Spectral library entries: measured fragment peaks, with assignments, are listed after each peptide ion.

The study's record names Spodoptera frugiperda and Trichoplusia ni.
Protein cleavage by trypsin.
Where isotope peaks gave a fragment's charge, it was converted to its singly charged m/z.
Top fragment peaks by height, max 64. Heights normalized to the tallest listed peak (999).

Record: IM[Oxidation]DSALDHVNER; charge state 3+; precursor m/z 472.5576
110.072	461	imm(H)
120.081	59	?
127.087	59	?
129.102	150	?
130.086	70	?
131.081	56	int(SA-CO)
136.076	53	?
147.113	92	?
157.134	53	?
158.092	59	y(1)-NH3
159.077	54	int(SA)
169.134	119	?
175.071	54	int(DS-CO)
175.119	448	y(1)
178.061	48	?
180.102	609	?
185.056	113	int(DS-H2O)
186.124	132	?
191.085	55	?
195.088	103	?
197.129	135	b(2)-CH4SO
199.071	116	?
199.180	563	?
200.139	55	?
201.124	80	?
203.066	84	int(DS)
204.134	65	?
217.064	60	?
227.175	193	?
253.093	85	int(DH)
256.093	220	int(DSA-H2O)
261.127	64	b(2)
263.069	223	int(M[Oxidation]D)
274.103	90	int(DSA)
286.104	65	?
304.161	59	y(2)
332.091	54	int(M[Oxidation]DS-H2O)
335.173	55	?
339.129	54	?
350.101	60	int(M[Oxidation]DS)
376.195	142	?
401.177	57	y(3)-NH3
403.128	57	?
418.204	379	y(3)
517.273	422	y(4)
605.263	153	?
654.331	999	y(5)
698.332	48	b(7)-CH4SO
701.319	64	?
718.348	688	?
732.378	114	?
769.358	660	y(6)
831.433	96	?
864.432	51	y(7)-H2O
882.442	403	y(7)
944.443	113	?
953.480	270	y(8)
1022.500	85	y(9)-H2O
1040.512	330	y(9)
1137.526	64	y(10)-H2O
1155.542	185	y(10)
1211.533	76	?
1238.575	210	y(11)-CH4SO
1302.571	65	y(11)
Confidence: very high

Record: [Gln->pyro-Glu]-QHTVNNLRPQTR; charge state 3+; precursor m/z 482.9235
110.072	692	imm(H)
112.087	28	imm(R-NH3)
115.087	69	?
120.081	28	?
129.102	132	?
130.086	86	?
136.076	48	?
136.087	29	?
138.066	31	?
147.113	118	?
164.082	63	?
166.061	569	?
173.129	91	?
175.119	139	y(1)
176.082	85	?
178.134	167	?
198.124	36	?
201.123	29	?
204.077	36	?
207.161	28	?
221.103	368	a(2)
223.155	360	?
226.119	360	?
234.124	455	?
240.134	30	?
249.098	292	b(2)
251.150	999	?
258.144	79	?
276.155	66	?
285.135	33	?
304.140	41	?
311.150	91	?
327.158	30	?
332.135	38	b(3)-H2O
337.149	29	?
339.203	445	?
350.145	128	b(3)
368.171	35	?
375.224	87	?
403.210	84	?
410.276	80	?
438.271	201	?
488.308	127	?
501.278	173	y(4)
567.314	87	?
616.364	29	?
640.355	44	y(5)-NH3
713.419	737	?
832.467	31	?
850.478	96	?
867.478	42	y(7)-NH3
884.506	45	y(7)
981.522	82	y(8)-NH3
994.577	36	?
998.549	252	y(8)
1009.522	32	?
1097.616	245	y(9)
1154.639	68	?
1180.648	75	y(10)-H2O
1198.665	470	y(10)
1208.649	45	?
1317.713	56	y(11)-H2O
1411.720	37	?
1428.746	246	?
Confidence: very high

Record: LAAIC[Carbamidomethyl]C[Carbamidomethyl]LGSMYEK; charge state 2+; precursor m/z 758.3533
110.071	158	?
115.087	57	int(AA-CO)
117.102	69	?
120.081	211	?
126.055	66	?
129.102	199	y(1)-H2O
130.086	127	y(1)-NH3
133.043	194	imm(C(cam))
136.076	387	imm(Y)
138.055	72	?
143.081	130	int(AA)
147.113	228	y(1)
157.133	596	a(2)
169.133	68	?
175.119	180	?
178.064	80	?
183.055	90	?
185.128	999	b(2)
191.084	91	?
197.128	72	?
200.103	51	?
200.139	53	?
201.123	138	?
211.107	64	?
211.144	114	?
219.149	56	?
228.134	529	?
244.165	93	?
246.126	56	int(IC[Carbamidomethyl]-CO)
256.165	814	b(3)
258.143	162	y(2)-H2O
267.116	248	?
274.121	104	int(IC[Carbamidomethyl])
276.154	94	y(2)
299.171	730	?
311.171	58	?
312.137	60	?
321.068	135	int(C[Carbamidomethyl]C[Carbamidomethyl])
341.254	115	?
343.142	76	?
345.159	90	int(AIC[Carbamidomethyl])
370.245	58	?
414.182	55	?
434.152	110	int(IC[Carbamidomethyl]C[Carbamidomethyl])
439.219	154	y(3)
453.209	59	?
459.206	51	?
562.294	206	?
570.258	114	y(4)
657.287	119	y(5)
661.364	140	?
714.310	340	y(6)
807.434	107	?
824.431	83	?
827.393	212	y(7)
865.471	55	?
921.482	79	?
948.562	206	?
987.425	234	y(8)
1117.598	837	?
1147.455	444	y(9)
1260.536	89	y(10)
1287.703	97	?
1331.574	54	y(11)
Confidence: very high